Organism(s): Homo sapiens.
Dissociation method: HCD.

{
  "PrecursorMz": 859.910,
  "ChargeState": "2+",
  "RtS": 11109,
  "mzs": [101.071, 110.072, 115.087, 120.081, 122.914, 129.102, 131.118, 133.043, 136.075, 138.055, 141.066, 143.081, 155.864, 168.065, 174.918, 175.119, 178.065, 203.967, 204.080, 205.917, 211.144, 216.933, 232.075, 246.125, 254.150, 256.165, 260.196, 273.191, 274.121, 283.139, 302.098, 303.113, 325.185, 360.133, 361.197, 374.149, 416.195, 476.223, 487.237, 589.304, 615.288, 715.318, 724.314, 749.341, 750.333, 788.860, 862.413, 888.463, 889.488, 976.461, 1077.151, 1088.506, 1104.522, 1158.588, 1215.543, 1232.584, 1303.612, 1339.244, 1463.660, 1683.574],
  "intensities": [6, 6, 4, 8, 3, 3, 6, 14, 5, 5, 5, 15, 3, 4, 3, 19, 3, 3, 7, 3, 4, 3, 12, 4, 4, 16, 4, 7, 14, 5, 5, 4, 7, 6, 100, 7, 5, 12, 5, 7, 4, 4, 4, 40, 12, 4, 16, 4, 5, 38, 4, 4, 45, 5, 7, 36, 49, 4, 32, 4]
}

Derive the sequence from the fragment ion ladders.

Precursor m/z 859.910, charge 2+, neutral mass 1717.805 Da.

y ions read from the C-terminal end; the starting point is water plus a proton (19.018):
y1 175.119: +156.101 = R
y2 361.197: +186.078 = W
y3 476.223: +115.026 = D
y4 589.304: +113.081 = L/I
y5 749.341: +160.037 = C(+57.02)
y6 862.413: +113.072 = L/I
y7 976.461: +114.048 = N
y8 1104.522: +128.061 = Q
y9 1232.584: +128.062 = Q
y10 1303.612: +71.028 = A
y11 1463.660: +160.048 = C(+57.02)
Final y -> MH+: 255.15 = possibly R + V

b series, N-terminal end first, starting from the mass of a proton (1.007):
b2 143.081: +142.074 = a gap consistent with A + A
b3 256.165: +113.084 = L/I
b4 416.195: +160.030 = C(+57.02)
b5 487.237: +71.042 = A
b6 615.288: +128.051 = Q

Sequence with mass gaps: (142.074 Da)LC[Carbamidomethyl]AQQNLC[Carbamidomethyl]LDWR. Leu and Ile weigh the same, so both are written L.

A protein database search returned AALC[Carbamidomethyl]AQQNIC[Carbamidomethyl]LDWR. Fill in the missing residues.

- AA: calculated 142.074, observed 142.074
The peptide's calculated mass is 1717.803 Da.

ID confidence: confident
Peaks accounted for: 101.071 immonium Q, 115.087 a2, 133.043 immonium C(cam), 143.081 b2, 175.119 y1, 204.080 internal-C[Carbamidomethyl]A-CO, 232.075 internal-C[Carbamidomethyl]A, 246.125 internal-LC[Carbamidomethyl]-CO, 256.165 b3, 274.121 internal-LC[Carbamidomethyl], 360.133 internal-C[Carbamidomethyl]AQ, 361.197 y2, 416.195 b4, 476.223 y3, 487.237 b5, 589.304 y4, 615.288 b6, 749.341 y5, 788.860 y12 2+, 862.413 y6, 976.461 y7, 1104.522 y8, 1215.543 y9-NH3, 1232.584 y9, 1303.612 y10, 1463.660 y11